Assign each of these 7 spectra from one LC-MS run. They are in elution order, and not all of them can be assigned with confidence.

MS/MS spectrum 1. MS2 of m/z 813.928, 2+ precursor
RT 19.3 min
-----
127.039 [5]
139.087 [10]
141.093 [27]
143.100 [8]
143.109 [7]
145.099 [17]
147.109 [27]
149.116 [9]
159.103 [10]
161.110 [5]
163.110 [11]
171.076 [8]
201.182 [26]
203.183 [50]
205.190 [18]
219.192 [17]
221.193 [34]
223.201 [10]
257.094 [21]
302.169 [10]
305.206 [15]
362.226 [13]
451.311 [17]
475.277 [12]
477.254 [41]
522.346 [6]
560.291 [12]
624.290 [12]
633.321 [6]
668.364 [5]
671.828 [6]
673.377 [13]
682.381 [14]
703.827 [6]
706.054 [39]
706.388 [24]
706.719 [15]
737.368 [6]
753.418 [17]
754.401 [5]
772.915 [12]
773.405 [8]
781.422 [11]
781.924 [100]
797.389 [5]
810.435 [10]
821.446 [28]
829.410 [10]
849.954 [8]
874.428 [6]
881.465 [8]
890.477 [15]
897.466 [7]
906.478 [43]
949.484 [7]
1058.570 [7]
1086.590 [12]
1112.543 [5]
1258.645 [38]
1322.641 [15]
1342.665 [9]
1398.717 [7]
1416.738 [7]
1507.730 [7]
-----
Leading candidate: (itraq8)-GN(deam)M(ox)IHAC(cam)AK(itraq8)
Match confidence: fairly high, 90%
Not ruled out: none
Assignments: [(362.23, "b1"), (451.31, "y1"), (477.25, "b2"), (522.35, "y2"), (560.29, "b3-64"), (624.29, "b3"), (633.32, "y8^2"), (673.38, "b4-64"), (682.38, "y3"), (737.37, "b4"), (753.42, "y4"), (781.92, "parent-64^2"), (810.44, "b5-64"), (874.43, "b5"), (881.47, "b6-64"), (890.48, "y5"), (1086.59, "y7-64")]

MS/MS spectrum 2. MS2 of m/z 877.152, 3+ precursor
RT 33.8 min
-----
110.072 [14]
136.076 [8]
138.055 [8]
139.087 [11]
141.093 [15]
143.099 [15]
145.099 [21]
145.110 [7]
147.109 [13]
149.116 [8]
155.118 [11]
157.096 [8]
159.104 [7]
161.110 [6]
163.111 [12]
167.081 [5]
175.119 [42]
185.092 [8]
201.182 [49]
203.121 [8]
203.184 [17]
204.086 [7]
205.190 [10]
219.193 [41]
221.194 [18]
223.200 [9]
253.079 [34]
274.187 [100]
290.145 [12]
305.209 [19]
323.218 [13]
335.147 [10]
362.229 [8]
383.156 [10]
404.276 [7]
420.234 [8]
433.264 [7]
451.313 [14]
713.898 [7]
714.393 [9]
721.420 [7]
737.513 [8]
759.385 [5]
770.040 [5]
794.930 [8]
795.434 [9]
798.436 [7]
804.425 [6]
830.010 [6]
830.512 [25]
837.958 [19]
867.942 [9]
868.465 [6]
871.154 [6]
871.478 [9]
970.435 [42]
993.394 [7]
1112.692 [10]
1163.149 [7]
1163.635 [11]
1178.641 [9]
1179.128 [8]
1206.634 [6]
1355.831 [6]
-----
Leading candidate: (itraq8)-K(itraq8)LFDK(itraq8)N(deam)HEEWDVR
Match confidence: low, 50%
Not ruled out: none
Assignments: [(110.07, "Imm-H"), (175.12, "y1"), (274.19, "y2"), (737.51, "b1"), (759.39, "y9^2"), (830.51, "b6^2"), (871.15, "parent-18^3"), (871.48, "parent-17^3"), (970.44, "y7"), (1112.69, "b4"), (1178.64, "b11^2")]

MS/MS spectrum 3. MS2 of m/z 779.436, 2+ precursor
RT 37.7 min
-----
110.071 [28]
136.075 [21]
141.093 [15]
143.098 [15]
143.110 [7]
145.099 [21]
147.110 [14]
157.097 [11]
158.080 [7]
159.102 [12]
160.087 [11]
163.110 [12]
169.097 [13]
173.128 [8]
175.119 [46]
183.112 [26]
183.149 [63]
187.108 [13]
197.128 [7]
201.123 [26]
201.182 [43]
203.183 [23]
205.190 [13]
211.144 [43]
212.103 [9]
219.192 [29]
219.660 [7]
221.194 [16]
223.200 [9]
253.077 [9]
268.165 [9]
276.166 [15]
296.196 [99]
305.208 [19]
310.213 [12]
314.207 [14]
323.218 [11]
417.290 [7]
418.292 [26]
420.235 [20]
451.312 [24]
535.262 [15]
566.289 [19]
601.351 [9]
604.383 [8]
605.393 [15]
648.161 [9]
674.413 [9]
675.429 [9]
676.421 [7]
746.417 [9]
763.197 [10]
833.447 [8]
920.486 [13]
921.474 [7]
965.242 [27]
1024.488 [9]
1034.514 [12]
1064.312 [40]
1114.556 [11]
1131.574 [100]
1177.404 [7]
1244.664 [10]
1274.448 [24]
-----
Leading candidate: VTILPNSSNTSGVLR
Match confidence: high, 99%
Not ruled out: none
Assignments: [(173.13, "a2"), (175.12, "y1"), (183.11, "b2-18"), (201.12, "b2"), (296.20, "b3-18"), (314.21, "b3"), (566.29, "y11^2"), (746.42, "y7"), (833.45, "y8"), (920.49, "y9"), (1034.51, "y10"), (1114.56, "b11"), (1131.57, "y11"), (1244.66, "y12")]

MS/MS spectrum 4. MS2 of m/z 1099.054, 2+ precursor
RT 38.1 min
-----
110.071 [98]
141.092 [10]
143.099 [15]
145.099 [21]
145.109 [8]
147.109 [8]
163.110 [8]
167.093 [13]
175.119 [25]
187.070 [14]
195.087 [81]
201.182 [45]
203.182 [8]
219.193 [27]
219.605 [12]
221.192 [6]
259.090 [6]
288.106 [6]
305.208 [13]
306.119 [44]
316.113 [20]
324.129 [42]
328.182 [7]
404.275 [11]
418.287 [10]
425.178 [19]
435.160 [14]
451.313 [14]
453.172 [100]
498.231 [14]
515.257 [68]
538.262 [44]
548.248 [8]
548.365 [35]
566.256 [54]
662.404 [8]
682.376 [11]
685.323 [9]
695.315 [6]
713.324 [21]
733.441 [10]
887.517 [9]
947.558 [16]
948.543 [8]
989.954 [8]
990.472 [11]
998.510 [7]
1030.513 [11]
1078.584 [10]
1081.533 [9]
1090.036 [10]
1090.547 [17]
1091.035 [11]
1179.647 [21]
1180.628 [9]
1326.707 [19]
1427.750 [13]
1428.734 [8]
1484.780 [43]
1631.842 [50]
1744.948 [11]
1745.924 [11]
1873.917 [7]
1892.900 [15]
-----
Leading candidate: HGEEIFGTFTMK(itraq8)PNER
Match confidence: high, 99%
Not ruled out: none
Assignments: [(110.07, "Imm-H"), (167.09, "a2"), (175.12, "y1"), (187.07, "internal GE"), (195.09, "b2"), (259.09, "internal EE"), (306.12, "b3-18"), (316.11, "internal GEE"), (324.13, "b3"), (425.18, "a4"), (435.16, "b4-18"), (453.17, "b4"), (498.23, "y4-17"), (515.26, "y4"), (538.26, "a5"), (548.25, "b5-18"), (566.26, "b5"), (695.32, "b6-18"), (713.32, "b6"), (947.56, "y5"), (1030.51, "y15^2"), (1078.58, "y6"), (1090.04, "parent-18^2"), (1090.55, "parent-17^2"), (1179.65, "y7"), (1326.71, "y8"), (1427.75, "y9"), (1484.78, "y10"), (1631.84, "y11"), (1744.95, "y12")]

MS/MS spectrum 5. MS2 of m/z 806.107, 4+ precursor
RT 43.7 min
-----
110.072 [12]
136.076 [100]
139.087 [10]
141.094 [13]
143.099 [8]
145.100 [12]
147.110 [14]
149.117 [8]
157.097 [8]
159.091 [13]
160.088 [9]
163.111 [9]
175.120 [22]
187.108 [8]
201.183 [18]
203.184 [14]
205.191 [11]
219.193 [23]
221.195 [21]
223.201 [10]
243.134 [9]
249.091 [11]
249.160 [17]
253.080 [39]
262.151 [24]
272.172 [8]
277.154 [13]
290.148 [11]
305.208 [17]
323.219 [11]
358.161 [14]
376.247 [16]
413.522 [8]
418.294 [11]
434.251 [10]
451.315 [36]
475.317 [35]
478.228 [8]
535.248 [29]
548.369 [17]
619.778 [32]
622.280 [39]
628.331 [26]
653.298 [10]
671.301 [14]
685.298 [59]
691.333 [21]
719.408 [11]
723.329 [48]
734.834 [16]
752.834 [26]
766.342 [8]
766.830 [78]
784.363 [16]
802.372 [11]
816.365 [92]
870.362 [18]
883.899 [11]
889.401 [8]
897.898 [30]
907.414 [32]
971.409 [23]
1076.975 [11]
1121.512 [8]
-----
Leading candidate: (itraq8)-ESHPHDMN(deam)MYVFIEDVTM(ox)TSGSESR with an M+1 precursor
Match confidence: medium, 75%
Not ruled out: (itraq8)-ESHPHDMNMYVFIEDVTM(ox)TSGSESR with an M+2 precursor - very low, 15%
Assignments for the first candidate: [(110.07, "Imm-H"), (136.08, "Imm-Y"), (175.12, "y1"), (262.15, "y2"), (358.16, "internal IED"), (434.25, "b1"), (478.23, "y4"), (535.25, "y5"), (622.28, "y6"), (723.33, "y7"), (784.36, "b17^3"), (870.36, "y8"), (907.41, "y9-64"), (971.41, "y9"), (1121.51, "y11-64")]

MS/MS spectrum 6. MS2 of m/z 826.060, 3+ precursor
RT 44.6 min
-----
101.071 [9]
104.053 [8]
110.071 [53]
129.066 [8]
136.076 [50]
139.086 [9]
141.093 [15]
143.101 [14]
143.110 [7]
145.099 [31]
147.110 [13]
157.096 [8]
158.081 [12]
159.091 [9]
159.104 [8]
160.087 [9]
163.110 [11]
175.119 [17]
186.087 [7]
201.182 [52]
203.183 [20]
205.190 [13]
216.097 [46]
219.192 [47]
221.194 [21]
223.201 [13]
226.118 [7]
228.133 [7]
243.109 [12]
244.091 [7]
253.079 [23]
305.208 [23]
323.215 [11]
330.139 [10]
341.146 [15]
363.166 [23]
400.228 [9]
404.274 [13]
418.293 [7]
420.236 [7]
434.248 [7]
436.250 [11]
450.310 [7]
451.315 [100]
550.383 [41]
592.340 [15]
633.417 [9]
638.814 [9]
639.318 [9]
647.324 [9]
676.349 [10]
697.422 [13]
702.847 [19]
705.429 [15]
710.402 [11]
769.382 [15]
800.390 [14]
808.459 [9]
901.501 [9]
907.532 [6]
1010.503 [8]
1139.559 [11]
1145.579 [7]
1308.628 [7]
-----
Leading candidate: TNFYAESGGQIYDEGFM(ox)VK(itraq8)
Match confidence: fairly high, 90%
Not ruled out: none
Assignments: [(101.07, "Imm-Q"), (104.05, "Imm-M"), (136.08, "Imm-Y"), (216.10, "b2"), (243.11, "internal GGQ"), (330.14, "internal SGGQ"), (363.17, "b3"), (451.32, "y1"), (550.38, "y2"), (633.42, "y3-64"), (697.42, "y3"), (702.85, "y9-17^2"), (901.50, "y5"), (1145.58, "y7"), (1308.63, "y8")]

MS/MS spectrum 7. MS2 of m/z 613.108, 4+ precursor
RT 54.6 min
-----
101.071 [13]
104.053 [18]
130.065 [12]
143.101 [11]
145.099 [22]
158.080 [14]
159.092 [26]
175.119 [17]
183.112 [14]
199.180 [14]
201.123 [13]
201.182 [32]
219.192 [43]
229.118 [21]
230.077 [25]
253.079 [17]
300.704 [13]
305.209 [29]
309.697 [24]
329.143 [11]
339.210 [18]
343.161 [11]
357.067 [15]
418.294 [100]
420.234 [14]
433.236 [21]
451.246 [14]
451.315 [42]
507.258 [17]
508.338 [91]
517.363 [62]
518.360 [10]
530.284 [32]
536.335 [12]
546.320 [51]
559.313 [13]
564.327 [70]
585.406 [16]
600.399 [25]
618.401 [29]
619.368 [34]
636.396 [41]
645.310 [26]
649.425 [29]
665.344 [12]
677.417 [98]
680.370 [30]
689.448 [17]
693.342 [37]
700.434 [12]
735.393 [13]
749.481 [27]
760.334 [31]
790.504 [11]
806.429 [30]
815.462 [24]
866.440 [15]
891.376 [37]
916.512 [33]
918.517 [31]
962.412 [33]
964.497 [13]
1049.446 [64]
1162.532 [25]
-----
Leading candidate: (itraq8)-IVTANN(deam)LDNVVEIIQGK(itraq8)
Match confidence: low, 60%
Not ruled out: (itraq8)-IVTAN(deam)NLDNVVEIIQGK(itraq8) - very low, 35%
Assignments for the first candidate: [(101.07, "Imm-Q"), (305.21, "tag ion"), (329.14, "internal DNV"), (343.16, "internal NN(deam)L"), (418.29, "b1"), (451.32, "y1"), (508.34, "y2"), (517.36, "b2"), (600.40, "b3-18"), (619.37, "y3-17"), (636.40, "y3"), (689.45, "b4"), (749.48, "y4"), (916.51, "y14^2"), (918.52, "b6")]

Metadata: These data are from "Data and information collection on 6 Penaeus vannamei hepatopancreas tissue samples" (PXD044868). Sampled organism(s): Penaeus vannamei. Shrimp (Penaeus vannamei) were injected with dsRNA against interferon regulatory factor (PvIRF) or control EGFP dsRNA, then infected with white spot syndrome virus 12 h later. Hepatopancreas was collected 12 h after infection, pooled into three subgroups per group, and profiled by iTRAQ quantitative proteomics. Sample conditions: material: hepatopancreas; treatment: white spot syndrome virus infection; time: 12 h post infection. The sample was digested using trypsin. Mass spectrometer used: Q Exactive HF.